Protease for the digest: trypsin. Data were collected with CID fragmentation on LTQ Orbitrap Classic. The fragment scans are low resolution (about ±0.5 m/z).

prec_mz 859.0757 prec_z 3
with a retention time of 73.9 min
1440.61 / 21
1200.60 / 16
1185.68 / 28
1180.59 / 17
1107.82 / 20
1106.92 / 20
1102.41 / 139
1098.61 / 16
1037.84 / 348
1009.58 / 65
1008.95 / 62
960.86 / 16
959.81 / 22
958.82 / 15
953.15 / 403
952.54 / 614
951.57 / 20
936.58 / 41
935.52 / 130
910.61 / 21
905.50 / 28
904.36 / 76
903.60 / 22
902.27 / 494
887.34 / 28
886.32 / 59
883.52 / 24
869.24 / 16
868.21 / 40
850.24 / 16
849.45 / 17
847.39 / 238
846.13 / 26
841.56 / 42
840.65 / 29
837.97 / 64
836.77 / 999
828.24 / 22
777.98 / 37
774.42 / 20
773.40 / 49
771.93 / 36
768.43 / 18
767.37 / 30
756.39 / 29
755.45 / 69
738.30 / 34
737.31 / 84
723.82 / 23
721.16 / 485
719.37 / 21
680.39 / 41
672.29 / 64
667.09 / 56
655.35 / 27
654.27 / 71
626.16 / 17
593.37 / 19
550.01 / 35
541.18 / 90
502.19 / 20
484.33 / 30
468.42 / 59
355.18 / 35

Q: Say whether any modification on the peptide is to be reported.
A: The answer is no.

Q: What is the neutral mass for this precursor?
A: 2574.205 Da, the result of (m/z minus 1.00728) times 3.

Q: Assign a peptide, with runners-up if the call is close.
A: {"EDQEGLTMPEIFSYPASPHLASR": "99%"}

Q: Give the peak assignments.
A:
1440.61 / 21 ?
1200.60 / 16 ?
1185.68 / 28 y11
1180.59 / 17 ?
1107.82 / 20 ?
1106.92 / 20 ?
1102.41 / 139 y20++ or a10
1098.61 / 16 y10
1037.84 / 348 y19++
1009.58 / 65 ?
1008.95 / 62 y18++
960.86 / 16 ?
959.81 / 22 ?
958.82 / 15 ?
953.15 / 403 ?
952.54 / 614 y17++
951.57 / 20 ?
936.58 / 41 y9 M+1
935.52 / 130 y9
910.61 / 21 ?
905.50 / 28 b8 M+1
904.36 / 76 b8
903.60 / 22 ?
902.27 / 494 y16++
887.34 / 28 ?
886.32 / 59 b8-H2O
883.52 / 24 ?
869.24 / 16 ?
868.21 / 40 ?
850.24 / 16 ?
849.45 / 17 ?
847.39 / 238 ?
846.13 / 26 ?
841.56 / 42 ?
840.65 / 29 ?
837.97 / 64 ?
836.77 / 999 y15++
828.24 / 22 ?
777.98 / 37 ?
774.42 / 20 b7 M+1
773.40 / 49 b7
771.93 / 36 ?
768.43 / 18 y7 M+1
767.37 / 30 y7
756.39 / 29 ?
755.45 / 69 ?
738.30 / 34 ?
737.31 / 84 ?
723.82 / 23 ?
721.16 / 485 ?
719.37 / 21 ?
680.39 / 41 y6
672.29 / 64 b6
667.09 / 56 ?
655.35 / 27 ?
654.27 / 71 b6-H2O
626.16 / 17 ?
593.37 / 19 ?
550.01 / 35 ?
541.18 / 90 b5-H2O
502.19 / 20 b4
484.33 / 30 ?
468.42 / 59 y9++
355.18 / 35 b3-H2O

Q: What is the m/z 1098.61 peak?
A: The signal at m/z 1098.61 is annotated y10: the last 10 residues (YPASPHLASR), charge 1+.

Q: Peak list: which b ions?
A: b4, b6, b7 and b8.

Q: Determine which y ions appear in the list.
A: y6, y7, y9, y10, y11, y15, y16, y17, y18 and y19.

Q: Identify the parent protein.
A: ATP-dependent dethiobiotin synthetase BioD (bioD, A0A1H7NCL9), residues 66 to 88.